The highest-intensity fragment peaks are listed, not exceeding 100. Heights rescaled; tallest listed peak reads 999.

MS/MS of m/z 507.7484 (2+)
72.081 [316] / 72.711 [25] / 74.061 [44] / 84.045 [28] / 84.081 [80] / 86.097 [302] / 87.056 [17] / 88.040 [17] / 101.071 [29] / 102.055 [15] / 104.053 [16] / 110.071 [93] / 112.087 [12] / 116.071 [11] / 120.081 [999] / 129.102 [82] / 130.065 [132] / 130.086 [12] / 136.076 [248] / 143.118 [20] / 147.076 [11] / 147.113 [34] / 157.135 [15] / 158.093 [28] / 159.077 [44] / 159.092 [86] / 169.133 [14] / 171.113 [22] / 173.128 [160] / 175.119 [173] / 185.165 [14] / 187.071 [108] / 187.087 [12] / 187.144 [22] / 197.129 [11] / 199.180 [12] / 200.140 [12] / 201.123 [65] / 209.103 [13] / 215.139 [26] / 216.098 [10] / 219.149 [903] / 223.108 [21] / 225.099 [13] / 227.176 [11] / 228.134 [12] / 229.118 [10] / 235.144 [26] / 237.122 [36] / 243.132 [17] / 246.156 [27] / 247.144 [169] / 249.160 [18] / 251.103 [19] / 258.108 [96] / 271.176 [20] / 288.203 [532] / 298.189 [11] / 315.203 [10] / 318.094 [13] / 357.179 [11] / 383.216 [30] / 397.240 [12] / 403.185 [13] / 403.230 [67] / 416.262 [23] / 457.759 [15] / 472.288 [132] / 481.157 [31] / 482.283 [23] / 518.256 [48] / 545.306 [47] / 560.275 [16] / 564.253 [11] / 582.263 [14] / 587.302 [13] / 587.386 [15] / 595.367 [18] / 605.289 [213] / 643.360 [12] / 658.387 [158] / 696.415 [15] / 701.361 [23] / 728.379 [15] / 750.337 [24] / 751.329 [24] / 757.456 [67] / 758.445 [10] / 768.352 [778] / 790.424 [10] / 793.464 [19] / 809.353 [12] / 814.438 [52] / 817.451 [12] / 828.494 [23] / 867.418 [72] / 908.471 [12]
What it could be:
* FVYSDDIR - secure, 99%
Modifications: none | Chemical formula: C46H67N11O15 | Mass error: +0.4 ppm | Intensity explained: 69% | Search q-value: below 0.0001 | Order not shown by the fragments: none
Peak identities:
72.081 → immonium V
86.097 → immonium L/I
88.040 → immonium D
112.087 → immonium R-NH3
120.081 → immonium F
136.076 → immonium Y
158.093 → y1-NH3
175.119 → y1
201.123 → DI-CO internal
219.149 → a2
223.108 → YS-CO internal
229.118 → DI internal
247.144 → b2
251.103 → YS internal
271.176 → y2-NH3
288.203 → y2
318.094 → SDD internal
403.230 → y3
481.157 → YSDD internal
518.256 → y4
605.289 → y5
750.337 → y6-H2O
751.329 → y6-NH3
768.352 → y6
867.418 → y7

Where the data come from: Organism(s): Arabidopsis thaliana. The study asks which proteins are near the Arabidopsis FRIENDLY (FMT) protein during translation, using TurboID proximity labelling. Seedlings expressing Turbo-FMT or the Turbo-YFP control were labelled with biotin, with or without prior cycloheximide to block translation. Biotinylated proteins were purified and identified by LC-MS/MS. Conditions of this sample: material: seedlings; time: 8 days growth, 6 h biotin labelling; medium: liquid medium; extract: streptavidin-purified biotinylated proteins, on-bead trypsin digest. Proteins were subjected to digestion with trypsin. The peptides were measured on Q Exactive Plus.